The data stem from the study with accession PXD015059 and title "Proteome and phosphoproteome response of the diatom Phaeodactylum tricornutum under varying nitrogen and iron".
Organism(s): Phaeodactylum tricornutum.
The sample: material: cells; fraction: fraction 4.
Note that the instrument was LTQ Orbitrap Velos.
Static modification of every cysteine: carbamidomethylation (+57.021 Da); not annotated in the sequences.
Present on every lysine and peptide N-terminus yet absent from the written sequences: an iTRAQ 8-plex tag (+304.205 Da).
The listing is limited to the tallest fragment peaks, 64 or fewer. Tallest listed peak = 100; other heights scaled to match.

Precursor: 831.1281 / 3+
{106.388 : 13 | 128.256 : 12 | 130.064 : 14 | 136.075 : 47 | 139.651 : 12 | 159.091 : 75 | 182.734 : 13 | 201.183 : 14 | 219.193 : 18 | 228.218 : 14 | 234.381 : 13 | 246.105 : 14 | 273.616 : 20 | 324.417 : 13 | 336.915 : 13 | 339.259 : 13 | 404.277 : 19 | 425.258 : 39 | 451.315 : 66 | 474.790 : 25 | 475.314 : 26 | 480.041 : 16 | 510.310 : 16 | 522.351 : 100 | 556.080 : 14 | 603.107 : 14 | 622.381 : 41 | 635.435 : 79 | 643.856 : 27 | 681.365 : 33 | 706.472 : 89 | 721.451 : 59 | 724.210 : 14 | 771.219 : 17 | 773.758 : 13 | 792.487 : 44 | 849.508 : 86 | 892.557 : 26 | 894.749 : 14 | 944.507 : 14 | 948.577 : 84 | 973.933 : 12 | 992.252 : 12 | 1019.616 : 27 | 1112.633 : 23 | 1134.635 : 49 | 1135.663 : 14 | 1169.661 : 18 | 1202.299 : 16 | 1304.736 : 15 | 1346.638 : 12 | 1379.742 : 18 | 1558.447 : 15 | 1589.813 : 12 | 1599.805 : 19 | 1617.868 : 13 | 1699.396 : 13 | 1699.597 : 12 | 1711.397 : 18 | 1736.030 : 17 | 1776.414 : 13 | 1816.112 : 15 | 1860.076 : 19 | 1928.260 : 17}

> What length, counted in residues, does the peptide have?
Its length is 19 residues.

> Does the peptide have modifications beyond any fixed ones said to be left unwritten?
None.

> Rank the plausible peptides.
- VAFVAGVADSTGYGWAIAK | 99%

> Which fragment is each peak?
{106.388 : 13 n/a | 128.256 : 12 n/a | 130.064 : 14 n/a | 136.075 : 47 imm Y | 139.651 : 12 n/a | 159.091 : 75 imm W | 182.734 : 13 n/a | 201.183 : 14 n/a | 219.193 : 18 n/a | 228.218 : 14 n/a | 234.381 : 13 n/a | 246.105 : 14 internal-STG | 273.616 : 20 n/a | 324.417 : 13 n/a | 336.915 : 13 n/a | 339.259 : 13 n/a | 404.277 : 19 b1 | 425.258 : 39 n/a | 451.315 : 66 y1 | 474.790 : 25 n/a | 475.314 : 26 b2 | 480.041 : 16 n/a | 510.310 : 16 n/a | 522.351 : 100 y2 | 556.080 : 14 n/a | 603.107 : 14 n/a | 622.381 : 41 b3 | 635.435 : 79 y3 | 643.856 : 27 n/a | 681.365 : 33 n/a | 706.472 : 89 y4 | 721.451 : 59 b4 | 724.210 : 14 n/a | 771.219 : 17 n/a | 773.758 : 13 n/a | 792.487 : 44 b5 | 849.508 : 86 b6 | 892.557 : 26 y5 | 894.749 : 14 n/a | 944.507 : 14 n/a | 948.577 : 84 b7 | 973.933 : 12 n/a | 992.252 : 12 n/a | 1019.616 : 27 b8 | 1112.633 : 23 y7 | 1134.635 : 49 b9 | 1135.663 : 14 n/a | 1169.661 : 18 y8 | 1202.299 : 16 n/a | 1304.736 : 15 n/a | 1346.638 : 12 n/a | 1379.742 : 18 b12 | 1558.447 : 15 n/a | 1589.813 : 12 n/a | 1599.805 : 19 b14 | 1617.868 : 13 n/a | 1699.396 : 13 n/a | 1699.597 : 12 n/a | 1711.397 : 18 n/a | 1736.030 : 17 n/a | 1776.414 : 13 n/a | 1816.112 : 15 n/a | 1860.076 : 19 n/a | 1928.260 : 17 n/a}

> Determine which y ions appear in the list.
y1, y2, y3, y4, y5, y7 and y8.

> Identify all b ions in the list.
b1, b2, b3, b4, b5, b6, b7, b8, b9, b12 and b14.

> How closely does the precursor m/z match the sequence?
m/z (calc) = 831.1317; error = -4.3 ppm.

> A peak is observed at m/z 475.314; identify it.
Assignment for m/z 475.314: b2, i.e. the first 2 residues (VA), charge 1+.